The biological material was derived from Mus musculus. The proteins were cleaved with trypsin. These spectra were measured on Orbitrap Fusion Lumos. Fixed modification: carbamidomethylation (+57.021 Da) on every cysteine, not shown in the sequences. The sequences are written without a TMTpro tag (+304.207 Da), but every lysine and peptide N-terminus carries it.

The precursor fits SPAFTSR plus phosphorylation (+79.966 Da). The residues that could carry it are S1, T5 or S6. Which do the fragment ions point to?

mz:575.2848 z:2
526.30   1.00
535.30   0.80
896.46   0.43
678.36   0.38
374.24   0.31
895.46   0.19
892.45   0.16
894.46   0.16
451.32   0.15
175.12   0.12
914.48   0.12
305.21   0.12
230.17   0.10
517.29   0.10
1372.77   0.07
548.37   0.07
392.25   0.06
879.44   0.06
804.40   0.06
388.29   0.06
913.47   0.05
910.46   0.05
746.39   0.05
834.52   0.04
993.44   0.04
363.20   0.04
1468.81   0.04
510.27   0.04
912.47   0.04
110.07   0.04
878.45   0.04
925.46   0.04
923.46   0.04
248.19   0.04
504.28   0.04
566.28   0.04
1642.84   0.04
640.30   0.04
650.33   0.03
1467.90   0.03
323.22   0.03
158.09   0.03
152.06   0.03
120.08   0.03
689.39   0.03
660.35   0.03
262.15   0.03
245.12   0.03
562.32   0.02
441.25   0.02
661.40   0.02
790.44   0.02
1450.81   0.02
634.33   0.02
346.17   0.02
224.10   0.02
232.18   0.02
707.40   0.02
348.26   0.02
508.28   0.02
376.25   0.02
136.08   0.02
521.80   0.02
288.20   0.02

The modified site is S1, giving S(+79.97)PAFTSR. y3+ at 363.20, y4+ at 510.27 and y6+ at 678.36: consistent with S1, not with T5. It is S1, and not S6, that fits y3+ at 363.20, y4+ at 510.27 and y6+ at 678.36.

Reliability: firm, 99%
Fragment annotation: Imm-F = 120.08 | y1-NH3+ = 158.09 | y1+ = 175.12 | y2-NH3+ = 245.12 | y2+ = 262.15 | intact tag = 305.21 | y3-NH3+ = 346.17 | y3+ = 363.20 | y4+ = 510.27 | parent-H3PO4++ = 526.30 | parent-H2O++ = 566.28 | b3+ = 640.30 | y6-H2O+ = 660.35 | y6+ = 678.36 | b4-H3PO4+ = 689.39 | b5-H3PO4+ = 790.44